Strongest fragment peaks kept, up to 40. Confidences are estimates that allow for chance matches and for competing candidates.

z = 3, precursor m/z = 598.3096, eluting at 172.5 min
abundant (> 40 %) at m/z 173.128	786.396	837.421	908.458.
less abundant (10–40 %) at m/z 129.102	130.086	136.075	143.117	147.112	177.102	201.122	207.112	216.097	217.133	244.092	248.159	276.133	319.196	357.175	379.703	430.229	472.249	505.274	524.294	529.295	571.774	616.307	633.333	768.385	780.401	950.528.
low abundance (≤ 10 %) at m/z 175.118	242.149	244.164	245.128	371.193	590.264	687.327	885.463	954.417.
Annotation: 147.11 (y1); 248.16 (y2); 319.20 (y3); 505.27 (y4); 633.33 (y5); 780.40 (y6); 837.42 (y7); 908.46 (y8); 244.09 (b2); 357.18 (b3); 687.33 (b6); 786.40 (b7); 885.46 (b8); 129.10 (y1-H2O); 130.09 (y1-NH3); 616.31 (y5-NH3); 768.39 (b7-H2O); 216.10 (a2); 276.13 (int. FQ); 430.23 (int. KDSV)
Peptide: NEIKDSVVAGFQWATK 99%
Elemental formula: C81H125N21O25; Theoretical neutral mass: 1791.9155 Da; Matched intensity: 58%; Bond coverage: 12 of 15; Protein match: Elongation factor 2 (EEF2, P13639); Position in protein: 673-688; Taxon: Homo sapiens

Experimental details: The sample originates from Homo sapiens. Recorded for this sample: material: glioblastoma cell line cells. Acquired with HCD fragmentation.